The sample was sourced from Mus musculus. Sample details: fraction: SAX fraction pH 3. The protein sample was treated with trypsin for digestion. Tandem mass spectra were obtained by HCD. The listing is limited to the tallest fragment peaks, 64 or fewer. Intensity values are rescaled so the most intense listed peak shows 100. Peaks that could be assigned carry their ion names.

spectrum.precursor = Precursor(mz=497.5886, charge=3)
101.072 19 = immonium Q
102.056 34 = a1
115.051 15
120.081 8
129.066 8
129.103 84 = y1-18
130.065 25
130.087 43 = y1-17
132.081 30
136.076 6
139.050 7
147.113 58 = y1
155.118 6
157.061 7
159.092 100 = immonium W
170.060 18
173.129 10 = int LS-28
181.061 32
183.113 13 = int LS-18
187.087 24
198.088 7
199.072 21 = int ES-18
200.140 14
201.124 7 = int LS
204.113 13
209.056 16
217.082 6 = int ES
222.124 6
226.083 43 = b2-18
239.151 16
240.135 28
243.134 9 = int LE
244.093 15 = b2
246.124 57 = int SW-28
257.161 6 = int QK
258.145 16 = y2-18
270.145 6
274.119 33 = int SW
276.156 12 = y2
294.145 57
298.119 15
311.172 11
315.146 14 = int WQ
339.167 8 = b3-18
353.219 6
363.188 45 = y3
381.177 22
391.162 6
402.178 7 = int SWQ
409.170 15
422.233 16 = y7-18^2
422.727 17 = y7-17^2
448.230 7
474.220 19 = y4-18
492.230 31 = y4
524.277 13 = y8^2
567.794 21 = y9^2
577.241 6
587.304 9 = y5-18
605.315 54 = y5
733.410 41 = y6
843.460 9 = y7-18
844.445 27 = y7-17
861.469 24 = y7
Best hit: ENLSWQKLESEK - very strong, 99%
Modified residues: none
Elemental formula: C65H103N17O23
Monoisotopic mass: 1489.7413 Da
Error: +1.8 ppm
Matched intensity: 68%
Protein's organism: Mus musculus
Precursor neutral mass: 1489.744 Da
Order not shown by the fragments: E1-N2